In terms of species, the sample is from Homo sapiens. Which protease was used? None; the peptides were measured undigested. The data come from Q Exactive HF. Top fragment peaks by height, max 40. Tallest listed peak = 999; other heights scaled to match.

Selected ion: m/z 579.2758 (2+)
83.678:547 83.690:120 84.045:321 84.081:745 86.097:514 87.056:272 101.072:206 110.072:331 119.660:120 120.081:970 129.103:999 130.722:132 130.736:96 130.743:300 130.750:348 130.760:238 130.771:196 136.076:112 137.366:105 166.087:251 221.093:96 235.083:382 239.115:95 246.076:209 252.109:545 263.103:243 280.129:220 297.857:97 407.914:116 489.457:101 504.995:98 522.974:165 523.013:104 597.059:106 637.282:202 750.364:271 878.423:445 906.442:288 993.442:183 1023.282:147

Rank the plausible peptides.
NHNRDLQNF
How sure: very strong

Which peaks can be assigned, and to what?
120.081: imm F
252.109: b2
86.097: imm L/I
878.423: b7
235.083: b2-NH3
110.072: imm H
84.045: imm Q-NH3
906.442: y7
87.056: a1
750.364: b6
166.087: y1
263.103: y2-NH3
280.129: y2
101.072: imm Q
637.282: b5

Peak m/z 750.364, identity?
m/z 750.364 corresponds to b6, i.e. the first 6 residues (NHNRDL), charge 1+.

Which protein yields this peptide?
Inositol 1,4,5-trisphosphate-gated calcium channel ITPR1 (ITPR1, Q14643), residues 1987 to 1995 (other genes whose proteins hold it: 1).